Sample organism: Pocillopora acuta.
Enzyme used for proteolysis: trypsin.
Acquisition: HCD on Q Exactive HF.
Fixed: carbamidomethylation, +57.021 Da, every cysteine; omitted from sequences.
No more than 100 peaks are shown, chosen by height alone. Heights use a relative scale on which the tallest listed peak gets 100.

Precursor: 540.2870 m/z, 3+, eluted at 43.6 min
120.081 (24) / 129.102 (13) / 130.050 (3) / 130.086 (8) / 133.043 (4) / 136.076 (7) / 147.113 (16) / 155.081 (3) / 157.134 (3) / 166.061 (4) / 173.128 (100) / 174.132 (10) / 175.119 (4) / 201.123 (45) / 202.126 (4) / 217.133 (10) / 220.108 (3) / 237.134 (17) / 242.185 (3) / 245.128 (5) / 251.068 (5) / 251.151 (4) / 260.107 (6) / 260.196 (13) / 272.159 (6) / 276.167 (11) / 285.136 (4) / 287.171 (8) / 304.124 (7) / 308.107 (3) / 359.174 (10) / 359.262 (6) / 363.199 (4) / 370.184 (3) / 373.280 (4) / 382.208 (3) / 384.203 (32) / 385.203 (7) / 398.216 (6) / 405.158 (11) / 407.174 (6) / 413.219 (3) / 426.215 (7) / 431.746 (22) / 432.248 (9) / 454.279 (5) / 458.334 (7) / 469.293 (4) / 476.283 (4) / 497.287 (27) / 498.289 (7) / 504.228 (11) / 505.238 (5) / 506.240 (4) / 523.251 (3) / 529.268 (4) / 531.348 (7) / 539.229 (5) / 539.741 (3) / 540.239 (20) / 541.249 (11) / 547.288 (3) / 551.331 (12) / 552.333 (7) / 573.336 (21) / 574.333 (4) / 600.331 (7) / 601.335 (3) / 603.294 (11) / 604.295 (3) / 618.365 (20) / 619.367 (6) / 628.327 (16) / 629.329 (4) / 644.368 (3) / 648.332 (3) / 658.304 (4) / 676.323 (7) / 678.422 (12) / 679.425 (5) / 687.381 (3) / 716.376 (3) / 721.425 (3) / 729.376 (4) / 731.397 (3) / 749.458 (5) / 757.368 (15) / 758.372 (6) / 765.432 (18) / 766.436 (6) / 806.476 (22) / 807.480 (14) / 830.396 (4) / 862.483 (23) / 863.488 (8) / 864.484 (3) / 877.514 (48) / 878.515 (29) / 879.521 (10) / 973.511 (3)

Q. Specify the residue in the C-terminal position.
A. Lysine, written K.

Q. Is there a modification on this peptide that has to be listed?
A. No, nothing to report.

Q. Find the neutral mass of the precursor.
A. It comes to 1617.839 Da, via (m/z − 1.00728) × 3.

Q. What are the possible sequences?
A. VHFLMEPFCVVLK [confident, 99%]

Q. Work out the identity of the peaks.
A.
m/z 120.081: imm(F)
m/z 129.102: y1-18
m/z 130.086: y1-17
m/z 133.043: imm(C(cam))
m/z 147.113: y1
m/z 237.134: b2
m/z 242.185: y2-18
m/z 260.196: y2
m/z 359.174: internal-CVV
m/z 359.262: y3
m/z 370.184: b6-18^2
m/z 384.203: b3
m/z 385.203: b3 M+1
m/z 398.216: internal-HFL
m/z 405.158: internal-PFC
m/z 407.174: internal-FCV
m/z 431.746: y7^2
m/z 432.248: y7^2 M+1
m/z 458.334: y4
m/z 469.293: a4
m/z 497.287: b4
m/z 498.289: b4 M+1
m/z 504.228: internal-PFCV
m/z 506.240: internal-FCVV
m/z 600.331: a5
m/z 601.335: a5 M+1
m/z 603.294: internal-PFCVV
m/z 604.295: internal-PFCVV M+1
m/z 618.365: y5
m/z 619.367: y5 M+1
m/z 628.327: b5
m/z 629.329: b5 M+1
m/z 716.376: internal-PFCVVL
m/z 729.376: a6
m/z 757.368: b6
m/z 758.372: b6 M+1
m/z 765.432: y6
m/z 766.436: y6 M+1
m/z 862.483: y7
m/z 863.488: y7 M+1
m/z 864.484: y7 M+2
m/z 973.511: y8-18